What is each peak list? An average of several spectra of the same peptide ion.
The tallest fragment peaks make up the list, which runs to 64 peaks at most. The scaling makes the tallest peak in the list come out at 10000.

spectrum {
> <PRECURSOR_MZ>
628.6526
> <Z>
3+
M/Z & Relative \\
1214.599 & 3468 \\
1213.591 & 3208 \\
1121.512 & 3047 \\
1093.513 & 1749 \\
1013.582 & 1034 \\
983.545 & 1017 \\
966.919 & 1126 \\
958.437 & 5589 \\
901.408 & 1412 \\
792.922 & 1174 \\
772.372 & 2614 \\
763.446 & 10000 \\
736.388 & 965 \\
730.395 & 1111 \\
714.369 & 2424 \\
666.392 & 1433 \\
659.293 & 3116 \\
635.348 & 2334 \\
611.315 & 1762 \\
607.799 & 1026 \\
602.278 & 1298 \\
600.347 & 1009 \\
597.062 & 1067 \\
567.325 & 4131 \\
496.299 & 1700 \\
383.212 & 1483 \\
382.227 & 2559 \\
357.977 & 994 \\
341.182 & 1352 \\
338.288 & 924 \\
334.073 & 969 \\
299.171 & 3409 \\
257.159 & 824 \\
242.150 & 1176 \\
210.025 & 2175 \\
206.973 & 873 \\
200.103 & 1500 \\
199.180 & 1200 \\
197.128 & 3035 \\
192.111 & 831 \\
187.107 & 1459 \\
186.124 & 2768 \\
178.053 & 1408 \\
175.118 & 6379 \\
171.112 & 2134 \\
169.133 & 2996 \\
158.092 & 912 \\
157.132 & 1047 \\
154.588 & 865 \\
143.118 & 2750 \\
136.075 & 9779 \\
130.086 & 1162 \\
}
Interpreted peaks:
567.325: y4
666.392: y5 +V
763.446: y6 +P
382.227: y6++
983.545: y8 +GY
602.278: b5
659.293: b6 +G
772.372: b7 +L
901.408: b8 +E
958.437: b9 +G
1121.512: b10 +Y
130.086: y1-NH3
1093.513: a10
143.118: internal GL-CO
169.133: internal PV-CO
171.112: internal GL
197.128: internal PV
200.103: internal AQ
136.075: immonium Y
Hits: {"RAQMDGLEGYPVYTRK": "99%"}
Chemical formula: C82H130N24O25S
Monoisotopic mass: 1882.9360 Da
Bond coverage: 8 of 15
From protein: Bifunctional protein PutA (putA, P09546)
Species: Escherichia coli

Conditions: Source species: Escherichia coli. Frag. method: HCD.